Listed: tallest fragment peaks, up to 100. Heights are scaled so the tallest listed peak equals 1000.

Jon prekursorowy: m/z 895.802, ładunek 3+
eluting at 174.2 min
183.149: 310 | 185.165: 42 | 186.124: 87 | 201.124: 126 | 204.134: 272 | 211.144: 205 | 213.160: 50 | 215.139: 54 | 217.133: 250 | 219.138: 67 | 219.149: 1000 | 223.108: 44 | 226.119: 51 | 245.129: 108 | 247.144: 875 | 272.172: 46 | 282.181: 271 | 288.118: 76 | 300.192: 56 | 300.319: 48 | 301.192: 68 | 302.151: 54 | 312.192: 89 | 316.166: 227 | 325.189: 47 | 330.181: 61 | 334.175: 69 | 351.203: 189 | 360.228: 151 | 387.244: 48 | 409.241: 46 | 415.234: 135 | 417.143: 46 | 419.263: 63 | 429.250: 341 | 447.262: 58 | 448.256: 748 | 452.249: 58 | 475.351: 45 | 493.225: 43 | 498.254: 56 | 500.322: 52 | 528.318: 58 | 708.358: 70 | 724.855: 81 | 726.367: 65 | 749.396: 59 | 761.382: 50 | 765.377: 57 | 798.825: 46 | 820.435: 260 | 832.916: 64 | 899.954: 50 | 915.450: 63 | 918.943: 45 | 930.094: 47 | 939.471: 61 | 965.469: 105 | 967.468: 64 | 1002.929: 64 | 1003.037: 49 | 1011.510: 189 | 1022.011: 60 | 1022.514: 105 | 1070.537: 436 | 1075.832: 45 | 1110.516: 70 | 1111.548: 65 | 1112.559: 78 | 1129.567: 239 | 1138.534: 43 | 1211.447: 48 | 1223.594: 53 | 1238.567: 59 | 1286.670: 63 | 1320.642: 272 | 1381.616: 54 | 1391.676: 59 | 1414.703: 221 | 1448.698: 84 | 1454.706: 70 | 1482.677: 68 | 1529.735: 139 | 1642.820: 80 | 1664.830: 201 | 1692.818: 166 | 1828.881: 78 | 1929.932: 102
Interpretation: FVLSVPLTGELDERPPDAGPFPFGK (prob. 99%)
Modifications: none
Share of listed intensity explained: 69%
Cleavages seen: 16 of 24
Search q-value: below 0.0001
From protein: Protease IV (sppA, Q8KBY8)
Position in protein: 45-69
Protein's organism: Chlorobaculum tepidum
Measured neutral mass: 2684.384 Da
Peak assignments: 183.149 int PL-CO, 185.165 int VL-CO, 186.124 y2-H2O+, 201.124 int LS, 204.134 y2+, 211.144 int PL, 213.160 int VL, 215.139 int LT, 217.133 int PF-CO, 219.149 a2+, 226.119 int AGP, 245.129 int PF, 247.144 b2+, 282.181 int VLS-H2O, 288.118 int TGE, 300.192 int VLS, 302.151 int GPF, 312.192 int PLT, 334.175 y3-NH3+, 351.203 y3+, 360.228 b3+, 419.263 a4+, 429.250 b4-H2O+, 447.262 b4+, 448.256 y4+, 498.254 int PLTGE, 528.318 b5-H2O+, 749.396 y7+, 765.377 y14++, 820.435 y8+, 965.469 y18++, 1022.011 y19++, 1022.514 y19++ isotope, 1070.537 y20++, 1111.548 y11-H2O+, 1112.559 y11-H2O+ isotope, 1129.567 y11+, 1414.703 y13+, 1529.735 y14+, 1642.820 y15+, 1828.881 y17+, 1929.932 y18+

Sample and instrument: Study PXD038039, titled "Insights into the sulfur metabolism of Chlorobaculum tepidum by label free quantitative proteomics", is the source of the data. Source organism: Chlorobaculum tepidum TLS. The sample: material: whole cell lysate; time: 40 hours post incubation. For digestion, trypsin was used. Peptides were fragmented with HCD.